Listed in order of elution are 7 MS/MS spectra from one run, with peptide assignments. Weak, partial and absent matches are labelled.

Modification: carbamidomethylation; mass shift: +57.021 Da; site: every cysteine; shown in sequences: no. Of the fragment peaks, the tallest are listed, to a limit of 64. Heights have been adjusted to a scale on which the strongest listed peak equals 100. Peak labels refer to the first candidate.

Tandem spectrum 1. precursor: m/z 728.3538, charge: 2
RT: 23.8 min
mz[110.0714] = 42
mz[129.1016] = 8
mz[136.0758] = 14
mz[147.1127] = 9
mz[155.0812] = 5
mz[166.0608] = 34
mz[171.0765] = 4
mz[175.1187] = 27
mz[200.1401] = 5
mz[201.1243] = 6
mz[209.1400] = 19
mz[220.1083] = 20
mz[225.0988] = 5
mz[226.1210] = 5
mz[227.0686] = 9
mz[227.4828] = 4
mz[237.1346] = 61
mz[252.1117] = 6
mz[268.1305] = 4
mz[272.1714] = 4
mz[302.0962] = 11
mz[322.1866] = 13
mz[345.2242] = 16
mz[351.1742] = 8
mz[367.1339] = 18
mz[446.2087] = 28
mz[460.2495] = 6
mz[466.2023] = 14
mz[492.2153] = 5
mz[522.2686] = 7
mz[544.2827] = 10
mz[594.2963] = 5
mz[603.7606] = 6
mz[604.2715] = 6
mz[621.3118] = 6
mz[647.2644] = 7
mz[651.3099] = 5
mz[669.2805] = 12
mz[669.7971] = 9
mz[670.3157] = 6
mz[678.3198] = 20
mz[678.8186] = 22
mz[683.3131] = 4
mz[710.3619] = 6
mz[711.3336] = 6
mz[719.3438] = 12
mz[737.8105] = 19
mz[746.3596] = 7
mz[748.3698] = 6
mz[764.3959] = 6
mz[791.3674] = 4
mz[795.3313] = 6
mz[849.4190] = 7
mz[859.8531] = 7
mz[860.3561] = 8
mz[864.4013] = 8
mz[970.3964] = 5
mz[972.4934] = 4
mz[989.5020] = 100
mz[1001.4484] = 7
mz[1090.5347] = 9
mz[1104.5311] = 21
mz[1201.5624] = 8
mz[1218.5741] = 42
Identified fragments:
m/z 175.1187: y1
m/z 322.1866: y2
m/z 522.2686: y4
m/z 651.3099: y5
m/z 764.3959: y6
m/z 989.5020: y8
m/z 1104.5311: y9
m/z 1218.5741: y10
m/z 678.3198: y11(2+)
m/z 237.1346: b2
m/z 351.1742: b3
m/z 466.2023: b4
m/z 209.1400: a2
m/z 719.3438: precursor-NH3(2+)
m/z 367.1339: internal-HND
m/z 110.0714: imm. H
m/z 678.8186: y11(2+) 13C
Possible peptides:
* VHNDPQLEAEFR selected as M+1 | confident
Chemical formula: C63H95N19O21
Theoretical neutral mass: 1453.6950 Da
Observed mass: 1454.693 Da (M+1 peak)

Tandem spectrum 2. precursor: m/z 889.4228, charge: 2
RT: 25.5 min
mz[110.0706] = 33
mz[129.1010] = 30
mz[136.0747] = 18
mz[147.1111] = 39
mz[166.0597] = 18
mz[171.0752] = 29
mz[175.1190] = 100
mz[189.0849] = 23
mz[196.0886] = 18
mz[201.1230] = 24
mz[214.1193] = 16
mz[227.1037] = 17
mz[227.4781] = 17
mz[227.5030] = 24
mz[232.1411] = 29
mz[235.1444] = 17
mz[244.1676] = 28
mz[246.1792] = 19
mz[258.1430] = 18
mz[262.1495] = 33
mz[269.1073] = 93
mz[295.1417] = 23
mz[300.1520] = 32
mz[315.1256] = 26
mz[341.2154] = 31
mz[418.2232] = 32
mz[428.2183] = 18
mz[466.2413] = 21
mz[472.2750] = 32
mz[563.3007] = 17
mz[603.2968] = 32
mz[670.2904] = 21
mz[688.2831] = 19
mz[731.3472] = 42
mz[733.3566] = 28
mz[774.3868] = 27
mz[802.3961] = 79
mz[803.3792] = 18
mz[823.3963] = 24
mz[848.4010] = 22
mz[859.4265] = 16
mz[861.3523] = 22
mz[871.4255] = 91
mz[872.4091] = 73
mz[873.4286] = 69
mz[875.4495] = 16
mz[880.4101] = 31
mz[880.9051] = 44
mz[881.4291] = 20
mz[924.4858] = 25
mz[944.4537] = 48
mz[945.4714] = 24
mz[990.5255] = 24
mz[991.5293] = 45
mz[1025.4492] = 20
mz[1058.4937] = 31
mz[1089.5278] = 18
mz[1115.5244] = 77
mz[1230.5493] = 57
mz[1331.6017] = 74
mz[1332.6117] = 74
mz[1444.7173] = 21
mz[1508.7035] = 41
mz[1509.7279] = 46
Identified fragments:
m/z 175.1190: y1
m/z 232.1411: y2
m/z 418.2232: y3
m/z 603.2968: y5
m/z 731.3472: y6
m/z 802.3961: y7
m/z 873.4286: y8
m/z 944.4537: y9
m/z 1058.4937: y10
m/z 1115.5244: y11
m/z 1230.5493: y12
m/z 1331.6017: y13
m/z 1444.7173: y14
m/z 189.0849: b2
m/z 171.0752: b2-H2O
m/z 315.1256: b4-H2O
m/z 428.2183: b5-H2O
m/z 880.4101: precursor-NH3(2+)
m/z 214.1193: internal-AAA
m/z 258.1430: internal-SGL
m/z 880.9051: precursor-NH3(2+) 13C
m/z 1332.6117: y13 13C
Possible peptides:
* STSGLTN[+0.9840]GNAAAQGQWGR selected as M+1 | probable
Chemical formula: C72H113N25O28
Theoretical neutral mass: 1775.8187 Da
Observed mass: 1776.831 Da (M+1 peak)

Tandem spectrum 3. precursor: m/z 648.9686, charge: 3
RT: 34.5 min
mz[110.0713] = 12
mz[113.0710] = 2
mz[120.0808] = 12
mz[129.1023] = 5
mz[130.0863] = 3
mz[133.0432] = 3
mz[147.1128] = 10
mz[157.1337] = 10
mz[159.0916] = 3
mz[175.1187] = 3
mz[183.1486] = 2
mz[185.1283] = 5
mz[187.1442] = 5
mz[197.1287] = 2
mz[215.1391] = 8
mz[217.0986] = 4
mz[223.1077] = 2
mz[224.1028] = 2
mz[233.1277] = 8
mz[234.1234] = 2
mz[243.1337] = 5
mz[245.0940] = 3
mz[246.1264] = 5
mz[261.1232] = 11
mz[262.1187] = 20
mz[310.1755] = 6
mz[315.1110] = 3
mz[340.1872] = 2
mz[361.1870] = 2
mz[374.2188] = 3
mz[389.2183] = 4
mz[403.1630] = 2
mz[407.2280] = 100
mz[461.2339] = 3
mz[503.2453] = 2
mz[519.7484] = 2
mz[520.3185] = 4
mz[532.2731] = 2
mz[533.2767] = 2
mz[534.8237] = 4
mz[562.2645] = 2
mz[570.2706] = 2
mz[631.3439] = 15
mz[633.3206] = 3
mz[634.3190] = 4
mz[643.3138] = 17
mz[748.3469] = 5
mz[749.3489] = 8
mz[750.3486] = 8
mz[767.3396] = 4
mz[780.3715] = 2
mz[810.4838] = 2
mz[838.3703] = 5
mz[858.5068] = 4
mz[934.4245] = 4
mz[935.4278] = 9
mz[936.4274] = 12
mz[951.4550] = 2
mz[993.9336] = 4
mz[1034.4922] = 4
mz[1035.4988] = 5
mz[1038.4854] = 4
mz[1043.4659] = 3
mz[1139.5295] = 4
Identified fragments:
m/z 175.1187: y1
m/z 767.3396: y6
m/z 838.3703: y7
m/z 951.4550: y8
m/z 1038.4854: y9
m/z 519.7484: y9(2+)
m/z 1139.5295: y10
m/z 570.2706: y10(2+)
m/z 934.4245: y8-NH3
m/z 315.1110: b3-H2O
m/z 110.0713: imm. H
m/z 133.0432: imm. C(cam)
m/z 935.4278: y8-NH3 13C
Possible peptides:
* ATCIEMVTSLACTHHGR selected as M+1 | probable
Chemical formula: C78H130N26O26S3
Theoretical neutral mass: 1942.8812 Da
Observed mass: 1943.884 Da (M+1 peak)

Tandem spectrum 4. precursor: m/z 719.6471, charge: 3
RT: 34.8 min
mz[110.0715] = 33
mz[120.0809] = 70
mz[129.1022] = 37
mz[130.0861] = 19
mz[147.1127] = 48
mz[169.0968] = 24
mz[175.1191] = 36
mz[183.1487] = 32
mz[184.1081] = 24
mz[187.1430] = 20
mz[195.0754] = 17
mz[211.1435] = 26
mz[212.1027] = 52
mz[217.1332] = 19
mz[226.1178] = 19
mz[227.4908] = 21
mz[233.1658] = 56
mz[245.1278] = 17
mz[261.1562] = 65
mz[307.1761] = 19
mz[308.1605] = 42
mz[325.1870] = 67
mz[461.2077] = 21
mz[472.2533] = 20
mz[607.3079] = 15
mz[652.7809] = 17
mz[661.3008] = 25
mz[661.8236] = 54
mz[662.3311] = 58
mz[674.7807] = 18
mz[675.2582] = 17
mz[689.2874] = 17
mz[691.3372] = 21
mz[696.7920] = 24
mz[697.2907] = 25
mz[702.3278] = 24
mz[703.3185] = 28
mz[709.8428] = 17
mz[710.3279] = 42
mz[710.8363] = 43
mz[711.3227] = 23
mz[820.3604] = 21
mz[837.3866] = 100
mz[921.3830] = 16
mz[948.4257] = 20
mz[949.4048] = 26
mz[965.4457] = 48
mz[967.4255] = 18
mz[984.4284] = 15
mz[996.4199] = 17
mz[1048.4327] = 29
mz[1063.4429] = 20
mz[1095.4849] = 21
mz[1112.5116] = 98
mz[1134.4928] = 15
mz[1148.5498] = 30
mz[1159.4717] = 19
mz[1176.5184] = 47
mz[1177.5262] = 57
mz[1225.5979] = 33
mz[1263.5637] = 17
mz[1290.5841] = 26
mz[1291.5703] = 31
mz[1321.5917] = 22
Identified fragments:
m/z 147.1127: y1
m/z 996.4199: y9
m/z 1321.5917: y12
m/z 661.3008: y12(2+)
m/z 921.3830: y16(2+)
m/z 245.1278: b2
m/z 689.2874: b6
m/z 1048.4327: b9
m/z 129.1022: y1-H2O
m/z 130.0861: y1-NH3
m/z 652.7809: y12-NH3(2+)
m/z 217.1332: a2
m/z 110.0715: imm. H
m/z 120.0809: imm. F
Possible peptides:
* FPAEDEFPDLSGHN[+0.9840]NHMAK | possible
* FPAEDEFPDLSGHNN[+0.9840]HMAK | unlikely
Too few site-determining ions to place the modification firmly.
Observed mass: 2155.919 Da

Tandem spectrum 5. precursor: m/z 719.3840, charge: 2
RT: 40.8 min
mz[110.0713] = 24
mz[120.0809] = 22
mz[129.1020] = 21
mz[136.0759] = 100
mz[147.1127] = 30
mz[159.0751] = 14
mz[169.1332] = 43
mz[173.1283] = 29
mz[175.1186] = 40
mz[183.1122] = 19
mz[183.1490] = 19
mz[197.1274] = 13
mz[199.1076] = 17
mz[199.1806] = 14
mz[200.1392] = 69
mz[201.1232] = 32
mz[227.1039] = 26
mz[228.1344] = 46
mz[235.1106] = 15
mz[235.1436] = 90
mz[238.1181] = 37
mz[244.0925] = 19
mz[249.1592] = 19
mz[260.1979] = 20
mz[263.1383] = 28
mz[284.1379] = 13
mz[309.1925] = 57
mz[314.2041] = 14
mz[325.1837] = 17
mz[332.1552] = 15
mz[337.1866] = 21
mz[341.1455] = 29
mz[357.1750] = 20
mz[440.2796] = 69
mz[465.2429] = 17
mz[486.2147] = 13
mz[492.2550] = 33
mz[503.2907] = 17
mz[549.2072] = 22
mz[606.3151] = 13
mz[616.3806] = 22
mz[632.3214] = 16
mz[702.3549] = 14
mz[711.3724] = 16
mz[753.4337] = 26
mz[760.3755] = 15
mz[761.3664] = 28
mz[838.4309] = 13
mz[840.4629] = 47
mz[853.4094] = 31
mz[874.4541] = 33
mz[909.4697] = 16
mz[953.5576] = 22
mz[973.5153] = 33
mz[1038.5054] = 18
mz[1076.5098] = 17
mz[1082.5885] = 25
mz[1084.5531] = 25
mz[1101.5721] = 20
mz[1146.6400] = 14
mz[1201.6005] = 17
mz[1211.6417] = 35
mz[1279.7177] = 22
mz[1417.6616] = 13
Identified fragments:
m/z 147.1127: y1
m/z 260.1979: y2
m/z 632.3214: y5
m/z 761.3664: y6
m/z 874.4541: y7
m/z 973.5153: y8
m/z 1101.5721: y9
m/z 238.1181: b3
m/z 337.1866: b4
m/z 465.2429: b5
m/z 129.1020: y1-H2O
m/z 1084.5531: y9-NH3
m/z 309.1925: a4
Possible peptides:
* [+26.0157]-GGPVQVLEDQELK | probable
Theoretical neutral mass: 1436.7511 Da
Observed mass: 1436.753 Da

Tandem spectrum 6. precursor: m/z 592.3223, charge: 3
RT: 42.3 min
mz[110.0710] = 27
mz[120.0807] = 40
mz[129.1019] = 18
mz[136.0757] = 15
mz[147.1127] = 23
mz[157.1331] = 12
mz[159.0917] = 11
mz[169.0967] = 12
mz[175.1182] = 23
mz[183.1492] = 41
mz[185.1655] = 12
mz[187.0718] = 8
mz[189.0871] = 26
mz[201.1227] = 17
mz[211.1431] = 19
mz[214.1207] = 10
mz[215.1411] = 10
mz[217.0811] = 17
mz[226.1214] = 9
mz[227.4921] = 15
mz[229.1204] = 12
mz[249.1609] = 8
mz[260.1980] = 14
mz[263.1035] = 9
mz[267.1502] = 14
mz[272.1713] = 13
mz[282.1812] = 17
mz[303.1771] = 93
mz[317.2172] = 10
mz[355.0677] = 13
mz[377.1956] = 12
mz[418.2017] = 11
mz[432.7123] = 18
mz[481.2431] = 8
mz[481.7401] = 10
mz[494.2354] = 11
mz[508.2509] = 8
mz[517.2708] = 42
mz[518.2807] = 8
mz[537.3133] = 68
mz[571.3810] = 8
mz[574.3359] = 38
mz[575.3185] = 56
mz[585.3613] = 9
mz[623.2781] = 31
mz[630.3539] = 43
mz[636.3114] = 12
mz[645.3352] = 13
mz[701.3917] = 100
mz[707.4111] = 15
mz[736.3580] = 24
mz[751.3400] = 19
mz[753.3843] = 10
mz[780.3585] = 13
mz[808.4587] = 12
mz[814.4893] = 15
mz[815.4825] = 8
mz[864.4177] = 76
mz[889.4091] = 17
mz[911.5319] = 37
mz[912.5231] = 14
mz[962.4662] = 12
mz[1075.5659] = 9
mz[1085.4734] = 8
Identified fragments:
m/z 175.1182: y1
m/z 303.1771: y2
m/z 418.2017: y3
m/z 517.2708: y4
m/z 630.3539: y5
m/z 701.3917: y6
m/z 814.4893: y7
m/z 911.5319: y8
m/z 229.1204: b2
m/z 494.2354: b5
m/z 623.2781: b6
m/z 736.3580: b7
m/z 864.4177: b8
m/z 432.7123: b8(2+)
m/z 481.2431: b9(2+)
m/z 201.1227: a2
m/z 183.1492: internal-PL-CO
m/z 187.0718: internal-DA
m/z 211.1431: internal-PL
m/z 282.1812: internal-PLA
m/z 508.2509: internal-HELQ
m/z 110.0710: imm. H
m/z 481.7401: b9(2+) 13C
Possible peptides:
* LDAGHELQPLAIVDQR | confident
Chemical formula: C77H127N23O25
Theoretical neutral mass: 1773.9373 Da
Observed mass: 1773.945 Da

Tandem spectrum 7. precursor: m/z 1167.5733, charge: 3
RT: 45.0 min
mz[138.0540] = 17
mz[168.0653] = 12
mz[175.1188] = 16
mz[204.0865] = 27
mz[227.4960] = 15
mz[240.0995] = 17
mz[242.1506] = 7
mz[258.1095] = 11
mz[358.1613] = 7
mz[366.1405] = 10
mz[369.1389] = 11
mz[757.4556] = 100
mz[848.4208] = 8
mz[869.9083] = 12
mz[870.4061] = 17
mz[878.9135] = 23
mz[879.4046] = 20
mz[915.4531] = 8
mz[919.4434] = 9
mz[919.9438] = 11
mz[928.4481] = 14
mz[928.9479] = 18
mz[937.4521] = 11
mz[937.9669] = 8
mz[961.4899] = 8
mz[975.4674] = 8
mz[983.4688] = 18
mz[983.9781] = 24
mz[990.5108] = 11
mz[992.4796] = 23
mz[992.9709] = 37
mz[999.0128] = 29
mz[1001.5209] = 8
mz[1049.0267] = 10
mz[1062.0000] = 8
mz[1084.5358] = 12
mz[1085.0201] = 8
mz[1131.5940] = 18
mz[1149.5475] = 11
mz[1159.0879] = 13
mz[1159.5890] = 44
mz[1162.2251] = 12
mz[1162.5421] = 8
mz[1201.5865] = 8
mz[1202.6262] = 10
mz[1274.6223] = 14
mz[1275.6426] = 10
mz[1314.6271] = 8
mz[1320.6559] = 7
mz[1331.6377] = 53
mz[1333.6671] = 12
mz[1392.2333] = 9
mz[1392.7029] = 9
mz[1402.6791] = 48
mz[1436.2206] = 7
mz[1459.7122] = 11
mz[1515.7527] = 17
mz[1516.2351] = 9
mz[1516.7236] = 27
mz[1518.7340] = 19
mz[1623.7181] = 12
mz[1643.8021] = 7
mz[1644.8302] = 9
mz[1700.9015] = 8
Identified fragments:
m/z 175.1188: y1
m/z 757.4556: y7
m/z 1001.5209: y9
m/z 1159.5890: y11
m/z 1274.6223: y12
m/z 1331.6377: y13
m/z 1402.6791: y14
m/z 1515.7527: y15
m/z 1643.8021: y16
m/z 258.1095: b2
m/z 878.9135: b16(2+)
m/z 928.4481: b17(2+)
m/z 992.4796: b18(2+)
m/z 1049.0267: b19(2+)
m/z 1084.5358: b20(2+)
m/z 1314.6271: y13-NH3
m/z 240.0995: b2-H2O
m/z 369.1389: b3-H2O
m/z 869.9083: b16-H2O(2+)
m/z 870.4061: b16-NH3(2+)
m/z 919.4434: b17-H2O(2+)
m/z 919.9438: b17-NH3(2+)
m/z 983.4688: b18-H2O(2+)
m/z 983.9781: b18-NH3(2+)
m/z 242.1506: internal-QI
m/z 928.9479: b17(2+) 13C
Possible peptides:
* EQEESLGSPIHHSPLDVQIAGDGTEDPSLTALR selected as M+2 | probable
Chemical formula: C148H236N42O56
Theoretical neutral mass: 3497.6910 Da
Observed mass: 3499.698 Da (M+2 peak)

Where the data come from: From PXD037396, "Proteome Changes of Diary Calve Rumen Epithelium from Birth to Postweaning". This sample is of Bos taurus origin. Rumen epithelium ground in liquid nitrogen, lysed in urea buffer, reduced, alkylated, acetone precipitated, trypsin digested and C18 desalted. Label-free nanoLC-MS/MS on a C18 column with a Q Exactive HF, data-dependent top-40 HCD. Digestion of the proteins employed trypsin. Peptides were fragmented with HCD and the spectra were recorded on Q Exactive HF.